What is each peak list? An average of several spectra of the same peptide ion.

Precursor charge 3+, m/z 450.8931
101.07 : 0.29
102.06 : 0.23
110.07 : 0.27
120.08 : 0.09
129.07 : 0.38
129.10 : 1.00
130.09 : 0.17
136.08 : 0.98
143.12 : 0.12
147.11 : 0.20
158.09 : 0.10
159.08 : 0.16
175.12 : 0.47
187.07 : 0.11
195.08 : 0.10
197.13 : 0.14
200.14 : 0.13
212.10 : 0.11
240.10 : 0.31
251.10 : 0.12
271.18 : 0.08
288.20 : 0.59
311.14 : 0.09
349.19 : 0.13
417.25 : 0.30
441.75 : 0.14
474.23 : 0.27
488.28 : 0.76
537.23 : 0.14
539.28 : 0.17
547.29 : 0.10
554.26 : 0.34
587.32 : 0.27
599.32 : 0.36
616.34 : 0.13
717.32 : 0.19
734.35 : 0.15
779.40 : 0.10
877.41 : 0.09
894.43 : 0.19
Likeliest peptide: EQAKDYQAELR, probability 0.99
PTMs: none
Monoisotopic mass: 1349.6575 Da
Explained intensity: 58%
Backbone bonds with an ion: 8 of 10
Protein's organism: Escherichia coli
Interpreted peaks: Imm-Q (101.07), a1 (102.06), Imm-Y (136.08), y1-17 (158.09), y1 (175.12), int AK (200.14), b2-18 (240.10), y2-17 (271.18), y2 (288.20), b3-18 (311.14), y3 (417.25), y4 (488.28), y9^2 (547.29), b5-18 (554.26), y5-17 (599.32), y5 (616.34), b6-18 (717.32), y6 (779.40), y7-17 (877.41), y7 (894.43)

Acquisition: Organism(s): Escherichia coli. MS2 fragmentation method: HCD.